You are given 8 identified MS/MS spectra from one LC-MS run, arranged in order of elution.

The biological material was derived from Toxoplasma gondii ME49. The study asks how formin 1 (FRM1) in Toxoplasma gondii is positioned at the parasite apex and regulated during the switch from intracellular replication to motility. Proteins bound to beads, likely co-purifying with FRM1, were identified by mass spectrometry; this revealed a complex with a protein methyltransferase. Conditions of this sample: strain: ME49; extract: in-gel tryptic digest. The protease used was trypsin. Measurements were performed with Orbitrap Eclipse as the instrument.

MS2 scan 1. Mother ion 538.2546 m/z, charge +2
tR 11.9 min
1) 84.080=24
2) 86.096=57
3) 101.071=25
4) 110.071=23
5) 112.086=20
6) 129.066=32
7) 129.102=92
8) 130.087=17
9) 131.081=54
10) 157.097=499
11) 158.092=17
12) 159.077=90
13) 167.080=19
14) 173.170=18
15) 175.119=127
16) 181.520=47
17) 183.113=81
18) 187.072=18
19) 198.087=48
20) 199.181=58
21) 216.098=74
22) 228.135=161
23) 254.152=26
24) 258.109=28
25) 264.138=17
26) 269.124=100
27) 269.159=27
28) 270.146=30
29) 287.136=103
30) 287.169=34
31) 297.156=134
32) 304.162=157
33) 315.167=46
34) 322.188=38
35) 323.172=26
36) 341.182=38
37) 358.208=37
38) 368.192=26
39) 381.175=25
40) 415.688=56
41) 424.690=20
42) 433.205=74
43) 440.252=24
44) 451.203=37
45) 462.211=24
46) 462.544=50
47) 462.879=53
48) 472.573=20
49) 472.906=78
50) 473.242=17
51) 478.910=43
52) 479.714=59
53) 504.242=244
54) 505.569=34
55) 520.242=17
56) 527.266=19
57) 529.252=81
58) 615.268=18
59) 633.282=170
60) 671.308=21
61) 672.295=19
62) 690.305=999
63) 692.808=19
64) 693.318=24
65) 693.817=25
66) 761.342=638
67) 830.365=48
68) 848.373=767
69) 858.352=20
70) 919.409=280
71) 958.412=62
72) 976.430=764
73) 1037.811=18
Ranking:
1. VGASAGEAEER (high, 99%)
Calculated mass: 1074.4942 Da; Mass error: +0.4 ppm; Residues the ladder does not order: none
Ion assignments:
175.119: y1
304.162: y2
433.205: y3
504.242: y4
633.282: y5
690.305: y6
761.342: y7
381.175: y7++
848.373: y8
424.690: y8++
919.409: y9
976.430: y10
157.097: b2
228.135: b3
315.167: b4
158.092: y1-NH3
287.136: y2-NH3
615.268: y5-H2O
672.295: y6-H2O
830.365: y8-H2O
415.688: y8-H2O++
451.203: y9-H2O++
958.412: y10-H2O
479.714: y10-H2O++
297.156: b4-H2O
368.192: b5-H2O
129.102: a2
287.169: a4
529.252: prec-H2O++
101.071: int(GA-CO)
129.066: int(GA)
131.081: int(AS-CO)
159.077: int(AS)
187.072: int(GE)
198.087: int(GAS-H2O)
216.098: int(GAS)
258.109: int(AGE)
112.086: immonium R-NH3

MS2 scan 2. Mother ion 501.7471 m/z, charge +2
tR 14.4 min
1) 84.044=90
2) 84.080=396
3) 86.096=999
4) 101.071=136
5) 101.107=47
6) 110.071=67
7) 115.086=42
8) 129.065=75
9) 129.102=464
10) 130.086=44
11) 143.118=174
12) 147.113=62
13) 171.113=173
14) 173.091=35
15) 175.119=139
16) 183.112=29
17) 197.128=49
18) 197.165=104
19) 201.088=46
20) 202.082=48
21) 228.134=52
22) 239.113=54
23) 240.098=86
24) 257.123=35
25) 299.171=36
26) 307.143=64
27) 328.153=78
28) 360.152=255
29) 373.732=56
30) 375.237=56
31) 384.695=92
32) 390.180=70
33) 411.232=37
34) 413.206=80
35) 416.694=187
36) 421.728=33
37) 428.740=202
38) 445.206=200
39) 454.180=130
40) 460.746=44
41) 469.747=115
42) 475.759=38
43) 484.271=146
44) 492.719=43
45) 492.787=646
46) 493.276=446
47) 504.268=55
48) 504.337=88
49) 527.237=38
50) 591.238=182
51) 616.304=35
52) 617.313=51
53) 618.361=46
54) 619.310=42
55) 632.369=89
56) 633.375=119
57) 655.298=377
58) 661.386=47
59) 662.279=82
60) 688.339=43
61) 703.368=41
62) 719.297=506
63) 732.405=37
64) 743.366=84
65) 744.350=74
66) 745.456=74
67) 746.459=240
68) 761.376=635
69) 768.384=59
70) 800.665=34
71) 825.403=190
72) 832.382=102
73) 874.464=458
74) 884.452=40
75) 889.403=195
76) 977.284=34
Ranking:
1. LGIGAHM[Oxidation]C[Carbamidomethyl]K (high, 99%)
Calculated mass: 1001.4787 Da; Mass error: +1.0 ppm; Residues the ladder does not order: none
Ion assignments:
147.113: y1
307.143: y2
454.180: y3
591.238: y4
662.279: y5
719.297: y6
360.152: y6++
832.382: y7
416.694: y7++
889.403: y8
445.206: y8++
171.113: b2
129.102: y1-H2O
130.086: y1-NH3
390.180: y3-CH4SO
527.237: y4-CH4SO
655.298: y6-CH4SO
328.153: y6-CH4SO++
768.384: y7-CH4SO
384.695: y7-CH4SO++
825.403: y8-CH4SO
413.206: y8-CH4SO++
143.118: a2
469.747: prec-CH4SO++
228.134: int(GIG)
299.171: int(GIGA)
84.080: immonium K-NH3
86.096: immonium L/I
101.107: immonium K
110.071: immonium H

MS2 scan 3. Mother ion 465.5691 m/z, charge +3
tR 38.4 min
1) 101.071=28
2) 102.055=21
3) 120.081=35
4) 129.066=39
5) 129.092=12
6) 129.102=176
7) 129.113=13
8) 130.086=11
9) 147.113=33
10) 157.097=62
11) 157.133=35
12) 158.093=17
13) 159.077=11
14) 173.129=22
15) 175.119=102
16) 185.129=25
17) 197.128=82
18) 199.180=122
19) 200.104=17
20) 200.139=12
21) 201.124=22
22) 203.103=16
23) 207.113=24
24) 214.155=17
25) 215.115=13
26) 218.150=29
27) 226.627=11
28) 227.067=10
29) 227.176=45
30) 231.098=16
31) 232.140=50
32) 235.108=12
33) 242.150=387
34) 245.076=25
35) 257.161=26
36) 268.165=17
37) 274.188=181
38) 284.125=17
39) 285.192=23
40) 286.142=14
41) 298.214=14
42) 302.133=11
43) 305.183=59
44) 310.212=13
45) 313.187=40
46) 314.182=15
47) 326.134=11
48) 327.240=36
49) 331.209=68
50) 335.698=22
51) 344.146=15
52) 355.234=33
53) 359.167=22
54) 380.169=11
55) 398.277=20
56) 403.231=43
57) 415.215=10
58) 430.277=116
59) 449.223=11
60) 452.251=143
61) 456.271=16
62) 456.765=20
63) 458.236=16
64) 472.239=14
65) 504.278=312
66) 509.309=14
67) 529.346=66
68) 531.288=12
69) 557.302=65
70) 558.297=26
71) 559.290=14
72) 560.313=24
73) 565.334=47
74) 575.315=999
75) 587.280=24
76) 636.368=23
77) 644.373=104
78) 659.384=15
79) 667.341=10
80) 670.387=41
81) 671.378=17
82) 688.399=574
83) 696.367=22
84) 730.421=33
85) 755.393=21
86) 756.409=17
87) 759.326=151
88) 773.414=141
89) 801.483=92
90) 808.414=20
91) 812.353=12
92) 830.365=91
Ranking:
1. SDRVEGDALFSAK (fairly high, 90%)
Calculated mass: 1393.6838 Da; Mass error: +1.2 ppm; Residues the ladder does not order: S1-R3, G6-D7
Ion assignments:
147.113: y1
218.150: y2
305.183: y3
452.251: y4
226.627: y4++
565.334: y5
636.368: y6
808.414: y8
359.167: b3
458.236: b4
587.280: b5
759.326: b7
380.169: b7++
830.365: b8
129.102: y1-H2O
130.086: y1-NH3
200.139: y2-H2O
201.124: y2-NH3
812.353: b8-H2O
102.055: immonium E
120.081: immonium F
129.113: immonium R
Another precursor seems to contribute: GVEDVVVGR/2 at m/z 465.26, with b2 157.097, y1 175.119, y2 232.140, b3 286.142, y3 331.209, y4 430.277, y5 529.346, y6 644.373, b8 755.393, y7 773.414

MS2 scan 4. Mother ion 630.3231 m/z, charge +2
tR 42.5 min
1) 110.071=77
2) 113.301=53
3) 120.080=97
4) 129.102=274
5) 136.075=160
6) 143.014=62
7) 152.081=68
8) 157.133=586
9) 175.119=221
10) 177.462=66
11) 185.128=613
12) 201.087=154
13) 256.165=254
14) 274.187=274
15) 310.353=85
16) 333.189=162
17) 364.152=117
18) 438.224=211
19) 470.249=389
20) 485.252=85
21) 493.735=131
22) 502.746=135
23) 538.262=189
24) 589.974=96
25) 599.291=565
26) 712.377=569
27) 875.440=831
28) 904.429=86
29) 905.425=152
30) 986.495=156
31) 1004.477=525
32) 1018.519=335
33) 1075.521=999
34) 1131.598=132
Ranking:
1. ALAEYLEHASR (high, 99%)
Calculated mass: 1258.6306 Da; Mass error: +0.8 ppm; Residues the ladder does not order: A1-L2, A9-S10
Ion assignments:
175.119: y1
333.189: y3
470.249: y4
599.291: y5
712.377: y6
875.440: y7
438.224: y7++
1004.477: y8
502.746: y8++
1075.521: y9
538.262: y9++
185.128: b2
256.165: b3
493.735: y8-H2O++
157.133: a2
201.087: int(AE)
364.152: int(AEY)
110.071: immonium H
136.075: immonium Y

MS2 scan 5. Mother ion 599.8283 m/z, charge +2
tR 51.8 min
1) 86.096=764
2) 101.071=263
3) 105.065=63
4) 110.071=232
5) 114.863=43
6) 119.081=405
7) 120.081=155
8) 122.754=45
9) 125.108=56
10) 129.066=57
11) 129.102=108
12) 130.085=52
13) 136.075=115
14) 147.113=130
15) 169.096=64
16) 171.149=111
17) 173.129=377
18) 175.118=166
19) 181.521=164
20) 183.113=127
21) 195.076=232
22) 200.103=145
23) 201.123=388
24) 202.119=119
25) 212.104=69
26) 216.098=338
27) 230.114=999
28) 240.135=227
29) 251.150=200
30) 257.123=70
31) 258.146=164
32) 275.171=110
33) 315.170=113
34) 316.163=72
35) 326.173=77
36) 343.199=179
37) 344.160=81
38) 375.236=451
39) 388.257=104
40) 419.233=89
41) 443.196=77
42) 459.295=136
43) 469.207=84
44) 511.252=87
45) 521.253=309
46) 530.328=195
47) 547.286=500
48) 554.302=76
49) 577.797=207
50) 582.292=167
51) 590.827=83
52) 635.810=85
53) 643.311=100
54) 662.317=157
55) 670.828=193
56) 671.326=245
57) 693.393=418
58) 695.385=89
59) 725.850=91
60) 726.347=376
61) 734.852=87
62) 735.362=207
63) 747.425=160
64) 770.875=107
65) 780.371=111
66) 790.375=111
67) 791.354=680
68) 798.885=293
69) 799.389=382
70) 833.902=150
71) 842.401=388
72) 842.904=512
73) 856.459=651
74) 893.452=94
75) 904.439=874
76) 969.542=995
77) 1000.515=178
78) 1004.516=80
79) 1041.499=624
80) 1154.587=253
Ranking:
1. TQLYYAALQK (high, 99%)
Calculated mass: 1197.6394 Da; Mass error: +2.2 ppm; Residues the ladder does not order: T1-Q2
Ion assignments:
147.113: y1
275.171: y2
388.257: y3
459.295: y4
530.328: y5
693.393: y6
856.459: y7
969.542: y8
230.114: b2
343.199: b3
129.102: y1-H2O
130.085: y1-NH3
258.146: y2-NH3
212.104: b2-H2O
326.173: b3-NH3
202.119: a2
590.827: prec-H2O++
469.207: int(YYAA)
511.252: int(LYYA)
86.096: immonium L/I
101.071: immonium Q
136.075: immonium Y

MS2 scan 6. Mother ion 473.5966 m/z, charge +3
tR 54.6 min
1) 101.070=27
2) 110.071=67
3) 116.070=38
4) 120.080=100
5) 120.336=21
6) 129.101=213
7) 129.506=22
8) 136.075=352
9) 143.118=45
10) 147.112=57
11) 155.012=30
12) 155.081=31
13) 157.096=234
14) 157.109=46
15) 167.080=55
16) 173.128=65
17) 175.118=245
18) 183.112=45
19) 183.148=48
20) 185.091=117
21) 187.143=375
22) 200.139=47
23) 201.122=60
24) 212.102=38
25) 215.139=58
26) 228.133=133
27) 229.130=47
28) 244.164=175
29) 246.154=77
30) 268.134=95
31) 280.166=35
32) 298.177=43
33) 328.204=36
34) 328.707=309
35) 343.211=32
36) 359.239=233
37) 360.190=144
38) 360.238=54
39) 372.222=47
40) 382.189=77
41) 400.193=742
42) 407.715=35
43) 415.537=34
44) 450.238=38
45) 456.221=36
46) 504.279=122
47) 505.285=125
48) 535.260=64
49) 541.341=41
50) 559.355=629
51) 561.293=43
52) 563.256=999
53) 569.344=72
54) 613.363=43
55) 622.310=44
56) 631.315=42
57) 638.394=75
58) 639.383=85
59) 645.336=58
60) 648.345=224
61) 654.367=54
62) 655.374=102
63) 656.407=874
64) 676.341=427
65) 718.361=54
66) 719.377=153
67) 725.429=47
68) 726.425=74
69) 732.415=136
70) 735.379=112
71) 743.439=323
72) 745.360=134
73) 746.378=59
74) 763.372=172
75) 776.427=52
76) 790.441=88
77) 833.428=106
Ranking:
1. RQDYISPSLLAR (high, 99%)
Calculated mass: 1417.7678 Da; Mass error: +0.1 ppm; Residues the ladder does not order: R1-D3, S8-L9
Ion assignments:
175.118: y1
246.154: y2
359.239: y3
559.355: y5
656.407: y6
328.707: y6++
743.439: y7
372.222: y7++
400.193: b3
563.256: b4
676.341: b5
763.372: b6
382.189: b6++
157.109: y1-H2O
229.130: y2-NH3
541.341: y5-H2O
638.394: y6-H2O
639.383: y6-NH3
725.429: y7-H2O
745.360: b6-H2O
535.260: a4
648.345: a5
735.379: a6
157.096: int(SP-CO)
167.080: int(SP-H2O)
173.128: int(IS-CO)
183.112: int(IS-H2O)
185.091: int(SP)
201.122: int(IS)
280.166: int(ISP-H2O)
298.177: int(ISP)
101.070: immonium Q
136.075: immonium Y

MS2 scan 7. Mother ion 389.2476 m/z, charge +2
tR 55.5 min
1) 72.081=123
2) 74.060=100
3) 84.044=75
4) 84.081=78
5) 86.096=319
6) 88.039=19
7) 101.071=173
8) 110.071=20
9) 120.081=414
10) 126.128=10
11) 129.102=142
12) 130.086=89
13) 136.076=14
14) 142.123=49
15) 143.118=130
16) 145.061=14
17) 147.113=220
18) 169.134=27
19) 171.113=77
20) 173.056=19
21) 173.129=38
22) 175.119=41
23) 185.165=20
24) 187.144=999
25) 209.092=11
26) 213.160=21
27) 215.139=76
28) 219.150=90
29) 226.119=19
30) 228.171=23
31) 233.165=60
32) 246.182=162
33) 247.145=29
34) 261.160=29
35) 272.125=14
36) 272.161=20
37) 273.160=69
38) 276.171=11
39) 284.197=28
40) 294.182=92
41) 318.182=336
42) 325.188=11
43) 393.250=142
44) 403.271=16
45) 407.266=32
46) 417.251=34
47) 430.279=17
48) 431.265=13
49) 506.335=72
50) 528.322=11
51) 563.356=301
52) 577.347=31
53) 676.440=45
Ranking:
1. TLGIFVK (high, 99%)
Calculated mass: 776.4796 Da; Mass error: +1.3 ppm; Residues the ladder does not order: none
Ion assignments:
147.113: y1
246.182: y2
393.250: y3
506.335: y4
563.356: y5
676.440: y6
215.139: b2
272.161: b3
129.102: y1-H2O
130.086: y1-NH3
228.171: y2-H2O
74.060: a1
187.144: a2
143.118: int(LG-CO)
171.113: int(LG)
219.150: int(FV-CO)
233.165: int(IF-CO)
247.145: int(FV)
261.160: int(IF)
284.197: int(LGI)
318.182: int(GIF)
417.251: int(GIFV)
431.265: int(LGIF)
72.081: immonium V
84.081: immonium K-NH3
86.096: immonium L/I
120.081: immonium F

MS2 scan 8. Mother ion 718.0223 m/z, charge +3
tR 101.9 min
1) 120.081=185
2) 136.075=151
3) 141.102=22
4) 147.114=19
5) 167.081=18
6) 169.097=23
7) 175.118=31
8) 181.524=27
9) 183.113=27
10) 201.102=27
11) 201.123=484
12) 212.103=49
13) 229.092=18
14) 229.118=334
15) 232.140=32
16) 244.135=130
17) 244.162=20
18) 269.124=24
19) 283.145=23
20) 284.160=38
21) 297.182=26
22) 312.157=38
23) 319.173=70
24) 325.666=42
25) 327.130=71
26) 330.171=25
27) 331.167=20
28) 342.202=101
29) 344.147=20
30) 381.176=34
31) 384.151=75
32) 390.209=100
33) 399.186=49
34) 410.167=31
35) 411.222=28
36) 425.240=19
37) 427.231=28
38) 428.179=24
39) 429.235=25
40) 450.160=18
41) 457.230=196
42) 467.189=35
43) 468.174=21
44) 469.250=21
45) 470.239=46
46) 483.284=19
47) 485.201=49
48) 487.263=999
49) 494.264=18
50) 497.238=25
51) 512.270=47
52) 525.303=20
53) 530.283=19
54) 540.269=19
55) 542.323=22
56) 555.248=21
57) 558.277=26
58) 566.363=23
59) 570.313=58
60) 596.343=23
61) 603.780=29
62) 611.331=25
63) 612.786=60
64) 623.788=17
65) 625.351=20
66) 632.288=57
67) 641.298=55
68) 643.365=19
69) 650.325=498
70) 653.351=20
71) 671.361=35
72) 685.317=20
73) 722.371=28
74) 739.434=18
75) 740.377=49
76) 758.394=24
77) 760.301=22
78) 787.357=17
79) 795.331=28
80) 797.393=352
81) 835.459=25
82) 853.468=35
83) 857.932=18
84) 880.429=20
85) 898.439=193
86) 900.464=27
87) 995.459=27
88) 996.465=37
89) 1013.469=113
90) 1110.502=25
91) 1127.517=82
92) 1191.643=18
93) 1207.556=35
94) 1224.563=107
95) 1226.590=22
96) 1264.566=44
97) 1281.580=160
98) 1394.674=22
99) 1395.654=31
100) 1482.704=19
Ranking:
1. DIIDLTSLGPNDTFYPASGR (high, 99%)
Calculated mass: 2151.0484 Da; Mass error: -1.6 ppm; Residues the ladder does not order: D1-I2
Ion assignments:
175.118: y1
232.140: y2
319.173: y3
390.209: y4
487.263: y5
244.135: y5++
650.325: y6
325.666: y6++
797.393: y7
898.439: y8
1013.469: y9
1127.517: y10
1224.563: y11
612.786: y11++
1281.580: y12
641.298: y12++
1394.674: y13
229.118: b2
342.202: b3
457.230: b4
570.313: b5
671.361: b6
758.394: b7
469.250: y5-H2O
470.239: y5-NH3
880.429: y8-H2O
995.459: y9-H2O
603.780: y11-H2O++
1264.566: y12-NH3
632.288: y12-H2O++
653.351: b6-H2O
740.377: b7-H2O
853.468: b8-H2O
201.123: a2
429.235: a4
643.365: a6
141.102: int(PA-CO)
169.097: int(PA)
212.103: int(PN)
269.124: int(GPN)
327.130: int(PND)
384.151: int(GPND)
428.179: int(PNDT)
120.081: immonium F
136.075: immonium Y